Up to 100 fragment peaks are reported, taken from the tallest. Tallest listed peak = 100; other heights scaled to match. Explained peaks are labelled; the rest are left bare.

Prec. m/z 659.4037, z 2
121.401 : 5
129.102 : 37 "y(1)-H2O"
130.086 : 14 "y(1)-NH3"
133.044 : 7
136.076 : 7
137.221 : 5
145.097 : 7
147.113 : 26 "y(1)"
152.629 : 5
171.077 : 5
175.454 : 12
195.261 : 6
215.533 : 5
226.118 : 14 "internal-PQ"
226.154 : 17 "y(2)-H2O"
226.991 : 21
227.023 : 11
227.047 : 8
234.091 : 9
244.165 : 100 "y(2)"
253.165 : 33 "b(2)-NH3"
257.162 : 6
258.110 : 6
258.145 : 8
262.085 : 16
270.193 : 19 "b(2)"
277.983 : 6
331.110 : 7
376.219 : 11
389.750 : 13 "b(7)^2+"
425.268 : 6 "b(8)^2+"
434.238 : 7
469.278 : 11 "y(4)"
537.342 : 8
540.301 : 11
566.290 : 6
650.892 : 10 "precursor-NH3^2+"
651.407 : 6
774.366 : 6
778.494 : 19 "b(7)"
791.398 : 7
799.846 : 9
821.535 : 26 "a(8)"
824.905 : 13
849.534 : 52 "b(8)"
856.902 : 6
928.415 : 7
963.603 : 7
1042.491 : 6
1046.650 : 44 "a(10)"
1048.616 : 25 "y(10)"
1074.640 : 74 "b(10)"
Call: LRPAVLQAPQPK
Estimated probability: 99%
Mass error: -0.0 ppm
Backbone bonds with an ion: 5 of 11
Protein match: Ran-binding protein 3 (RANBP3, Q9H6Z4)
Organism: Homo sapiens
Peptide ends: one end was not made by the enzyme
Residues the ladder does not order: L1-R2, P3-Q7, P9-Q10

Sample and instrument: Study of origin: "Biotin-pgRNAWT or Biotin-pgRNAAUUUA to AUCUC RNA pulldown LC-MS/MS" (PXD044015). The origin of the sample is Homo sapiens. Conditions of this sample: material: cell lysate; extract: RNA pulldown eluate (biotinylated pgRNA bait). The enzyme used for digestion was trypsin. Precursors were fragmented using HCD; instrument: Orbitrap Exploris 480.